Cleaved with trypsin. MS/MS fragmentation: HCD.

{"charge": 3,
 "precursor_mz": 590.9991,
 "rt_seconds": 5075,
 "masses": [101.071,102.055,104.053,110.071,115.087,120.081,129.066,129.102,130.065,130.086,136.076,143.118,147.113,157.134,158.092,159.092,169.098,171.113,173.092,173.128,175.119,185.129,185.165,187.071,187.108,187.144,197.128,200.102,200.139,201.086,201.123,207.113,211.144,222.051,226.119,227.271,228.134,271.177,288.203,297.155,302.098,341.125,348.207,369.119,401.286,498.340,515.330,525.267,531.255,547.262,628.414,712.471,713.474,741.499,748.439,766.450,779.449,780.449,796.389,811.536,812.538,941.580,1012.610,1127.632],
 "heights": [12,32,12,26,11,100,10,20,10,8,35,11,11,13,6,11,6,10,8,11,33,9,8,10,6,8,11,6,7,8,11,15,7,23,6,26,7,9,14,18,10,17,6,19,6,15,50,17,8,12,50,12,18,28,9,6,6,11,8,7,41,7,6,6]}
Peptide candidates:
1. FSPAQLDAEALINLLR (0.99)
Modified residues: none; Formula: C80H131N21O24; Calculated monoisotopic mass: 1769.9676 Da; Precursor error: +4.4 ppm; Share of listed intensity explained: 47%; Backbone bonds with an ion: 11 of 15; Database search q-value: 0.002; Order not shown by the fragments: F1-Q5
Explained peaks:
m/z 175.119: y1
m/z 288.203: y2
m/z 401.286: y3
m/z 515.330: y4
m/z 628.414: y5
m/z 741.499: y6
m/z 812.538: y7
m/z 941.580: y8
m/z 1012.610: y9
m/z 1127.632: y10
m/z 531.255: b5
m/z 158.092: y1-NH3
m/z 271.177: y2-NH3
m/z 207.113: a2
m/z 297.155: int PAQ
m/z 525.267: int PAQLD
m/z 101.071: imm Q
m/z 102.055: imm E
m/z 120.081: imm F